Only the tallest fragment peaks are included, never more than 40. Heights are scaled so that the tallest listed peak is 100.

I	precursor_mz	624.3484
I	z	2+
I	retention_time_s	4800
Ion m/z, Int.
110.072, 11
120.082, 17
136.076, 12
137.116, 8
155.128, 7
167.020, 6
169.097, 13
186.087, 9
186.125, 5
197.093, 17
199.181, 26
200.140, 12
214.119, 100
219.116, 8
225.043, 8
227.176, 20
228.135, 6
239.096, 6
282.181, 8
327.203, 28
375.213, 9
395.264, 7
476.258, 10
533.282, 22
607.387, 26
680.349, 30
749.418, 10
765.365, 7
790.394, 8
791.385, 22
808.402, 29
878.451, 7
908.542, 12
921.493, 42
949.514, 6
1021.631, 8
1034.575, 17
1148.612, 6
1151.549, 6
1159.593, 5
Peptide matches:
#1 VNIIQFGTGYK(+8.01) - secure
Intensity explained: 74%
Bonds covered: 9 of 10
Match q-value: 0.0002
Protein's organism: Homo sapiens
Precursor neutral mass: 1246.682 Da
Annotation: 120.08: imm. F | 136.08: imm. Y | 137.12: y1-H2O+ | 155.13: y1+ | 186.13: a2+ | 197.09: b2-NH3+ | 199.18: internal II-CO | 200.14: internal NI-CO | 214.12: b2+ | 227.18: internal II | 228.14: internal NI | 327.20: b3+ | 375.21: y3+ | 476.26: y4+ | 533.28: y5+ | 680.35: y6+ | 790.39: y7-H2O+ | 791.39: y7-NH3+ | 808.40: y7+ | 921.49: y8+ | 1034.58: y9+ | 1148.61: y10+

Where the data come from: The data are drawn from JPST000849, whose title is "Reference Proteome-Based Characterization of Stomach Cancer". organism=Homo sapiens. Quantitative proteomic characterization of stomach (gastric) cancer cell lines using a SILAC-labelled reference proteome as an internal standard. Several gastric cancer cell lines (SNU-1, SNU-5, SNU-16, MKN-45, MKN-74) were analysed with replicates and peptide fractionation. Experimental condition: strain: SNU-1; material: cells; health: stomach cancer; fraction: fraction 7. Proteolysis: trypsin. The instrument in this experiment was Q Exactive; ions were fragmented by HCD.